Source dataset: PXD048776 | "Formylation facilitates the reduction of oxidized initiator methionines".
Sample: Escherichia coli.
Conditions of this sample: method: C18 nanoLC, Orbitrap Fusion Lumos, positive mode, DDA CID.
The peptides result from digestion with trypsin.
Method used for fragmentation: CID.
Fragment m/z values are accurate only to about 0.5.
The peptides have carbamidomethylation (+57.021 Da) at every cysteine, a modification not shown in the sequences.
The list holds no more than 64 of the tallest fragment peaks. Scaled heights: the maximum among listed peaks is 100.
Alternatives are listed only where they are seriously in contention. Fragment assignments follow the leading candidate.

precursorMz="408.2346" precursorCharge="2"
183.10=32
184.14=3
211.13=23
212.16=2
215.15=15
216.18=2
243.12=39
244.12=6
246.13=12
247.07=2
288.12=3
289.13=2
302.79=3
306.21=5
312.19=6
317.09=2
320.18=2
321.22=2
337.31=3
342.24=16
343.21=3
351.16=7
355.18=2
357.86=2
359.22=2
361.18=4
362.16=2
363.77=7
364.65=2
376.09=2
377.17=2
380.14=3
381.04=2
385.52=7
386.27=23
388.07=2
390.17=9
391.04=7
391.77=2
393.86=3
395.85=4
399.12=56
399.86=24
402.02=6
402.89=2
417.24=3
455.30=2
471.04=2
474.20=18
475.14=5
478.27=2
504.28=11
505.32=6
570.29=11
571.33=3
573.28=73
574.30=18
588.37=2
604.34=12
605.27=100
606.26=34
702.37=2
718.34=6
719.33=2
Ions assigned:
a(2) 215.15
b(2) 243.12
y(2) 246.13
b(3) 342.24
y(3) 361.18
precursor-H2O++ 399.12
b(4) 455.30
y(4) 474.20
y(4) 13C 475.14
b(5) 570.29
b(5) 13C 571.33
y(5) 573.28
y(5) 13C 574.30
Candidate: LEVIDAR
P(correct): 98%
PTMs: none | Formula: C35H62N10O12 | Theoretical neutral mass: 814.4549 Da | Explained intensity: 40% | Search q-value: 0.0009 | Measured neutral mass: 814.455 Da